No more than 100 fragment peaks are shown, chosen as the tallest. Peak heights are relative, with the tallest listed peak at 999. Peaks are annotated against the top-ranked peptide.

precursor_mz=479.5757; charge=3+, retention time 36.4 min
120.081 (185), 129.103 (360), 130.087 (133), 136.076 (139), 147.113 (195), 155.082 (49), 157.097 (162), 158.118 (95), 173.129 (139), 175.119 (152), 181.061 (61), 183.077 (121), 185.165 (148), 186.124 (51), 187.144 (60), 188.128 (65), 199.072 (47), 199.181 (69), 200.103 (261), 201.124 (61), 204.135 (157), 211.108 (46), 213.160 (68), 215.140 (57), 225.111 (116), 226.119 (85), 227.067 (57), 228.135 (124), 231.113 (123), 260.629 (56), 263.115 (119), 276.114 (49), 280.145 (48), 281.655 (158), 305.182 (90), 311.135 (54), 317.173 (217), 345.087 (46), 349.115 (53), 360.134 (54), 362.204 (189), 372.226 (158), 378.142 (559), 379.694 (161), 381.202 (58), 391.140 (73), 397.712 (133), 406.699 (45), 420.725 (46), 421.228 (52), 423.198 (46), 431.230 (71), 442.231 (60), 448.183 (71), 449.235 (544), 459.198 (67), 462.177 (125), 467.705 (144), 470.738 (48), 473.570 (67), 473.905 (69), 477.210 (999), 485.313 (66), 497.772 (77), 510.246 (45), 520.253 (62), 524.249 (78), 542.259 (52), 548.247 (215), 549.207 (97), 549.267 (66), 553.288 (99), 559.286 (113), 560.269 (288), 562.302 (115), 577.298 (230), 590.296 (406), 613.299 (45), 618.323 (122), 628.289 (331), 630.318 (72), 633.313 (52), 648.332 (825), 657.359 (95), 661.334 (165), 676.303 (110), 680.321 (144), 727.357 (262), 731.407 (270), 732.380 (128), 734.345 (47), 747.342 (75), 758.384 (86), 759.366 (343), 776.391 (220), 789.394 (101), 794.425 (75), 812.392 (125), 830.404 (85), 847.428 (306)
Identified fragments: y1 +K at 147.113 | y2 +G at 204.135 | y3 +T at 305.182 | y4 +G at 362.204 | y5 +S at 449.235 | y6 +Q at 577.298 | y7 +A at 648.332 | y8 +Q at 776.391 | y9 +A at 847.428 | y1-H2O at 129.103 | y1-NH3 at 130.087 | y2-H2O at 186.124 | y5-H2O at 431.230 | y6-H2O at 559.286 | y6-NH3 at 560.269 | y6-H2O 2+ at 280.145 | y7-H2O at 630.318 | y8-H2O at 758.384 | y8-NH3 at 759.366 | y8-H2O 2+ at 379.694 | y9-NH3 at 830.404 | prec-H2O 3+ at 473.570 | immonium Y at 136.076 | prec-H2O 3+ isotope at 473.905
Proposed peptide: [+42.0106]-GYDVIAQAQSGTGK [good]
Chemical formula: C61H97N17O23
Monoisotopic mass: 1435.6943 Da
Error: +7.6 ppm
Explained intensity: 34%
Bond coverage: 9 of 13
Neutral mass: 1435.705 Da

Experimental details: Biological source: Homo sapiens. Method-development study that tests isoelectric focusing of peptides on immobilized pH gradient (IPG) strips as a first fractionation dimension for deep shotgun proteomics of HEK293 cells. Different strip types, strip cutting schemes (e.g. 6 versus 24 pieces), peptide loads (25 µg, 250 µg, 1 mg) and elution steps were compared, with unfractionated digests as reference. Conditions of this sample: run type: fraction series; strain: HEK293; material: cells; dose: 250 µg peptide; fraction: 04. Digestion protease: trypsin. MS2 fragmentation method: HCD.